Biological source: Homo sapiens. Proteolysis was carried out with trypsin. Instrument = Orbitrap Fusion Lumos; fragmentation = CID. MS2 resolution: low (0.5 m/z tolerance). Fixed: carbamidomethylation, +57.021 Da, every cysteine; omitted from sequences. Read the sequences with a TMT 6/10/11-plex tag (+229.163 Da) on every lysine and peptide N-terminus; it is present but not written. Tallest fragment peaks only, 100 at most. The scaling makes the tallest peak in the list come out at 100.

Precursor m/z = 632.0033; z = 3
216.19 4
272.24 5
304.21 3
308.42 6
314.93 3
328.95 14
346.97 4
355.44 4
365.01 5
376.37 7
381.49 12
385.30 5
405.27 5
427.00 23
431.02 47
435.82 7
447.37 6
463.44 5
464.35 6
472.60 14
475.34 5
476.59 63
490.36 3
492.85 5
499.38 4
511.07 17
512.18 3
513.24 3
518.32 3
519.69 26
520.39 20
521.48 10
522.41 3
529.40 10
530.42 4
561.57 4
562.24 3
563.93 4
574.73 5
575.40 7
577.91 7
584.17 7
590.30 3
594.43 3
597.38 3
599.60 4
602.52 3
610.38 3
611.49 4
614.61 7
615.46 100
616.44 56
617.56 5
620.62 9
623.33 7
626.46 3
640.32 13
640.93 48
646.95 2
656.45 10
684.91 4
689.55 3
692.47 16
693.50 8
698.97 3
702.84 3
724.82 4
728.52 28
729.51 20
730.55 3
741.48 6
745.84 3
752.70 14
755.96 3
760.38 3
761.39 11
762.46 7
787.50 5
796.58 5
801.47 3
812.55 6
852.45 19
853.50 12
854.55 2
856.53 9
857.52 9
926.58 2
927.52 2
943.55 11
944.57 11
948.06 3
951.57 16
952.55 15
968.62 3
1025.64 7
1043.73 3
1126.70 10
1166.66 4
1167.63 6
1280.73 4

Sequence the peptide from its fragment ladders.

Precursor m/z = 632.0033, charge = 3+, neutral mass = 1892.988 Da.

y ions read from the C-terminal end; the starting point is water plus a proton (19.018):
y2 304.21: +285.19 = a gap, perhaps E + R, or V + W
y3 405.27: +101.06 = T
y4 518.32: +113.05 = L/I
y5 615.46: +97.14 = P
y6 728.52: +113.06 = L/I
y7 856.53: +128.01 = Q
y8 943.55: +87.02 = S
Subtract the last y ion from the whole peptide (MH+): 950.45 = an unassigned stretch

b series, N-terminal end first, starting from the mass of a proton (1.007):
b ion 529.40: +528.39 = a gap, perhaps L/I + W, after taking off the terminal +229.16
b ion 692.47: +163.07 = Y
b ion 852.45: +159.98 = C(+57.02)
b ion 951.57: +99.12 = V
b ion 1166.66: +215.09 = a gap, perhaps N + T, or Q + S

The steps fix {528.39}YCVSQLPLT{285.19}, where a mass stands for residues that they leave open. L stands for leucine or isoleucine, which have the same mass.

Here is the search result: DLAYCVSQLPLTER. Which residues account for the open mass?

The gap of 528.39 is (+229.16)-DLA, calculated 528.311.
The gap of 285.19 is ER, calculated 285.144.
Its calculated mass is 1892.987 Da, and the precursor gives 1892.988.

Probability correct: 0.99
Peak identities: 304.21 y2, 405.27 y3, 518.32 y4, 615.46 y5, 728.52 y6, 856.53 y7, 943.55 y8, 472.60 y8²⁺, 529.40 b3, 692.47 b4, 852.45 b5, 427.00 b5²⁺, 951.57 b6, 476.59 b6²⁺, 519.69 b7²⁺, 1166.66 b8, 640.32 b9²⁺, 597.38 y5-H2O, 511.07 b7-H2O²⁺, 530.42 b3 isotope, 693.50 b4 isotope, 853.50 b5 isotope